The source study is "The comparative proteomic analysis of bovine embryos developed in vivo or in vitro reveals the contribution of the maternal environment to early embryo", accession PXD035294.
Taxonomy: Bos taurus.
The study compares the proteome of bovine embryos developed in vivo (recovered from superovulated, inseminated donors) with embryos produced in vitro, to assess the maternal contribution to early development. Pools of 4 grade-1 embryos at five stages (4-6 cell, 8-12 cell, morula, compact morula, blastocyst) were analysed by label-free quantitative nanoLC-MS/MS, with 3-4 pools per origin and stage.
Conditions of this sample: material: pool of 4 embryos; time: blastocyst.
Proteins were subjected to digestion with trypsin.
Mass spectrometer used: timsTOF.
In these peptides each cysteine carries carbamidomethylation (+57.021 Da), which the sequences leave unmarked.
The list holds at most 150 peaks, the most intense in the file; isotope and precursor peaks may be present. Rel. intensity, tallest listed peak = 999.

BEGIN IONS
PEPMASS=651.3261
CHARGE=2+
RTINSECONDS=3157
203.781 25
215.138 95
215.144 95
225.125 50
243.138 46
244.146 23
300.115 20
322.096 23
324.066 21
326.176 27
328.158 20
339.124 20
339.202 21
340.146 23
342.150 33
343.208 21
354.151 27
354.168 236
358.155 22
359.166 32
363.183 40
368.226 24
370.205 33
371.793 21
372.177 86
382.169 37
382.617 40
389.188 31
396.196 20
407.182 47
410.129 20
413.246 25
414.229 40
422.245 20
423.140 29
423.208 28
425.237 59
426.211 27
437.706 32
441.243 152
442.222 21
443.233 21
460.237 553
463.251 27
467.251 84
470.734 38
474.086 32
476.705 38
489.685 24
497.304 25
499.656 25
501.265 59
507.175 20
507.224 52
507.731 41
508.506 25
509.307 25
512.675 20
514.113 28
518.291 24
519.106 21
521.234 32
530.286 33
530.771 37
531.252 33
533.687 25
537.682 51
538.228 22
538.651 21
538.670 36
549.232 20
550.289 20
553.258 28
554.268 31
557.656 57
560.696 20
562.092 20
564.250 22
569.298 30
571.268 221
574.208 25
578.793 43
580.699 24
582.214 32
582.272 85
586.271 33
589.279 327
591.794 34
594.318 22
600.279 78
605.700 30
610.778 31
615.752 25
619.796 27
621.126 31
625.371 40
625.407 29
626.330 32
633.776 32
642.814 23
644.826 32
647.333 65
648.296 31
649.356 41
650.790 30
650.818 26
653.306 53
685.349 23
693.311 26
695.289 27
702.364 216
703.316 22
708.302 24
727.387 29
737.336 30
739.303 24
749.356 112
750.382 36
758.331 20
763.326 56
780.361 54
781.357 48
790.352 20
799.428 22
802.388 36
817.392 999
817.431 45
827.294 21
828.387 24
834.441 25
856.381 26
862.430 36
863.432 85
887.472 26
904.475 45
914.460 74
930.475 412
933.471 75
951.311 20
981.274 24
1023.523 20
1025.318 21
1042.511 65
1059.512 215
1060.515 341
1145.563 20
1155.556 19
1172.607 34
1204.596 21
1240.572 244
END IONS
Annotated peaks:
  363.183 y3
  460.237 y4
  589.279 y5
  702.364 y6
  817.392 y7
  930.475 y8
  1059.512 y9
  1172.607 y10
  243.138 b2
  372.177 b3
  600.279 b5
  1155.556 b10
  442.222 y4-H2O
  571.268 y5-H2O
  685.349 y6-NH3
  225.125 b2-H2O
  354.168 b3-H2O
  467.251 b4-H2O
  582.272 b5-H2O
  215.138 a2
  642.814 precursor-NH3(2+)
Putative peptide: EIEIDIEPTDK
Confidence in the match: 99%
Also possible: none found
Mods: none | Molecular formula: C56H92N12O23 | Calculated monoisotopic mass: 1300.6398 Da | Mass error: -1.7 ppm | Intensity explained: 44% | Bond coverage: 9 of 10 | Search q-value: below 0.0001 | Neutral mass: 1300.638 Da | Stretches of unproven order: T9-D10
Probably co-isolated: AALNALQPSDFR/2 at m/z 651.84, with b4 370.205, b5 441.243, y6 749.356, y8 933.471